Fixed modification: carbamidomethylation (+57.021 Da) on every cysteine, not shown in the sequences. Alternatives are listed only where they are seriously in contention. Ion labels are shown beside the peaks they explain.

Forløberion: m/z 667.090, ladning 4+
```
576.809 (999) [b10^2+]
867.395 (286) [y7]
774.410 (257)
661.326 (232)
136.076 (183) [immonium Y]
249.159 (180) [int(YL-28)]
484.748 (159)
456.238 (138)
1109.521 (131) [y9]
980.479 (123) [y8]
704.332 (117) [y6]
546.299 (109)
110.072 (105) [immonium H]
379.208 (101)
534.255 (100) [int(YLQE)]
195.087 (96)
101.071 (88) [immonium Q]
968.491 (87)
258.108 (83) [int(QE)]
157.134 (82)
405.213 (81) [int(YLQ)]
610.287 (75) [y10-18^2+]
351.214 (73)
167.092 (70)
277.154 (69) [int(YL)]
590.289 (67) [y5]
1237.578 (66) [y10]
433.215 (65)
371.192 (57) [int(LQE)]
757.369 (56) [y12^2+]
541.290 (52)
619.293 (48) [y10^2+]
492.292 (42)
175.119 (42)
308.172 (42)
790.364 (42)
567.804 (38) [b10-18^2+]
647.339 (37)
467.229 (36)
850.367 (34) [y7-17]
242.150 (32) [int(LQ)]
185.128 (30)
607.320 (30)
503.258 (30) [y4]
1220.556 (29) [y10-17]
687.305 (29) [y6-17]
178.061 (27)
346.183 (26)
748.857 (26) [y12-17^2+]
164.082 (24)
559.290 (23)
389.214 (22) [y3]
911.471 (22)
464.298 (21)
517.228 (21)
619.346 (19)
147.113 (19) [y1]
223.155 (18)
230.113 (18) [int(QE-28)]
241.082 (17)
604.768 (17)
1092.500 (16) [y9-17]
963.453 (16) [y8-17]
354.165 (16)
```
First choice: (+42.01)-SILTHDSSIRYLQEIYNSNNQK
Probability: 0.90
Chemical formula: C115H181N33O40; Calculated monoisotopic mass: 2664.3144 Da; Cleavages seen: 10 of 21; Source protein: Fibrinogen gamma chain (FGG, P02679); Position in protein: 125-146; Precursor neutral mass: 2664.331 Da; Order not shown by the fragments: S1-R10, Y11-L12, N20-Q21

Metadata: Sample organism: Homo sapiens. Recorded for this sample: extract: depleted plasma, basic reversed-phase peptide fraction; fraction: 1. Which fragmentation method? HCD.